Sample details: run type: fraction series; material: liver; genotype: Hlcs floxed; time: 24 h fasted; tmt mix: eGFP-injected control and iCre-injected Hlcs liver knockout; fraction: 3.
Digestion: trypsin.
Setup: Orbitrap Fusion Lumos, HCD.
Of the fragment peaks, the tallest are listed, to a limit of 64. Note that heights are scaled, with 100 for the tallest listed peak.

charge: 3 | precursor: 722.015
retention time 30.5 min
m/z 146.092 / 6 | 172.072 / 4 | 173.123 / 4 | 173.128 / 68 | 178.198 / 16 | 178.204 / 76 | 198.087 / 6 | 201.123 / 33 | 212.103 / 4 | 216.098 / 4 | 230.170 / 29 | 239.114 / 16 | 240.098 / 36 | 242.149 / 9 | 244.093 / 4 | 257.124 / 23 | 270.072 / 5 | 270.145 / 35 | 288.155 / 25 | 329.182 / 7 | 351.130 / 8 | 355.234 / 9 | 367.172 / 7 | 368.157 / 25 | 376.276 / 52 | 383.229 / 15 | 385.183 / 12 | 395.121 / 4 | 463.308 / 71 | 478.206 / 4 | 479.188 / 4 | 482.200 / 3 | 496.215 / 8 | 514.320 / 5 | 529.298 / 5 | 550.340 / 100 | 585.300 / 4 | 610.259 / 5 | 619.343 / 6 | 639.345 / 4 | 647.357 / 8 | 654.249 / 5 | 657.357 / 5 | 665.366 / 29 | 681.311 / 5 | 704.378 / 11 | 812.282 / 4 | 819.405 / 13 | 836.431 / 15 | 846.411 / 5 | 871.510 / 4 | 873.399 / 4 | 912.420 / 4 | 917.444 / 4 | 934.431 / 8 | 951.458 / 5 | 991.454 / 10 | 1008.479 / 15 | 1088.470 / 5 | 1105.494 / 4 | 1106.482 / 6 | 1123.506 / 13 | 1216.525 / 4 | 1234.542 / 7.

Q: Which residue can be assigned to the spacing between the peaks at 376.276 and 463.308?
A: The difference is 87.032, which corresponds to serine (S), residue mass 87.032.

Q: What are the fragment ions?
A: y1 376.276; y2 463.308; y3 550.340; y4 665.366; y6 836.431; y7 951.458; y8 1008.479; y9 1123.506; b2 201.123; b3 288.155; b5 529.298; b6 657.357; y4-18 647.357; y5-18 704.378; y6-17 819.405; y7-17 934.431; y8-17 991.454; y9-18 1105.494; y9-17 1106.482; y10-17 1234.542; y11-18(2+) 681.311; y14-18(2+) 873.399; b3-18 270.145; b4-18 383.229; b6-18 639.345; a2 173.128; internal NG 172.072; internal QD-28 216.098; internal LQ 242.149; internal QD 244.093; internal QQ 257.124; internal SLQ 329.182; internal QQQ 385.183; cleaved tag 230.170

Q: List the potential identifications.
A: SLSLQQQQQDGDNGDSSK[+229.1629] (0.99)

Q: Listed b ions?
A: b2, b3, b5 and b6.

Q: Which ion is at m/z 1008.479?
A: m/z 1008.479 corresponds to y8, i.e. the last 8 residues (GDNGDSSK), charge 1+.

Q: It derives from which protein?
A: Ubiquitin carboxyl-terminal hydrolase 47 (Usp47, Q8BY87), residues 882 to 899.